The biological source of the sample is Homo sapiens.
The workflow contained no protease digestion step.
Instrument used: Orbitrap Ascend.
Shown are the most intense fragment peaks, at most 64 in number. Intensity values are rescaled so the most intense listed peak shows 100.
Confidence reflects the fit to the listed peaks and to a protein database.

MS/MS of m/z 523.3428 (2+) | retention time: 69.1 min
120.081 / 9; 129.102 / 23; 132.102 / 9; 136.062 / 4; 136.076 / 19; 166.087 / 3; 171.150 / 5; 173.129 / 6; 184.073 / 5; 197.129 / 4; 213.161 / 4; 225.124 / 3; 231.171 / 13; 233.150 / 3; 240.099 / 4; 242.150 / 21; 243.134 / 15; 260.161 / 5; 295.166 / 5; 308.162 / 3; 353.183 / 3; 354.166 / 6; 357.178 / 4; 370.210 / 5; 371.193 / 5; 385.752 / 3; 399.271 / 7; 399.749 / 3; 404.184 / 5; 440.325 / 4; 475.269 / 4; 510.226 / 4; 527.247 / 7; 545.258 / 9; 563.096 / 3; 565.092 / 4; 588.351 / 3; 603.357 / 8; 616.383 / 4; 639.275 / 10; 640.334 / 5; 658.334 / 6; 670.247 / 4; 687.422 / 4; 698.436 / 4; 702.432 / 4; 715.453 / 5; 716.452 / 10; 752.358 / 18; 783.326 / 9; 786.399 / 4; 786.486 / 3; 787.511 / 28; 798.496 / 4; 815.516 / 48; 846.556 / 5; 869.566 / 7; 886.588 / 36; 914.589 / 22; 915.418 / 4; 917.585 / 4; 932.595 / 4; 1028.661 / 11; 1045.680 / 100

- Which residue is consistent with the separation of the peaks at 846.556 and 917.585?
  The gap comes to 71.029. The residue that fits is alanine (A), residue mass 71.037.

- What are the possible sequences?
  KAFQKIVVL
Match confidence: confident, 99%

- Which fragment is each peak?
  imm F = 120.081; y1 = 132.102; y2-H2O = 213.161; y2 = 231.171; b7-NH3++ = 399.749; int. KIVV = 440.325; b4 = 475.269; b5 = 603.357; b6-H2O = 698.436; b6 = 716.452; b7-NH3 = 798.496; b7 = 815.516; y7 = 846.556; a8 = 886.588; b8 = 914.589; y8 = 917.585; precursor = 1045.680

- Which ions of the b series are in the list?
  b4, b5, b6, b7 and b8.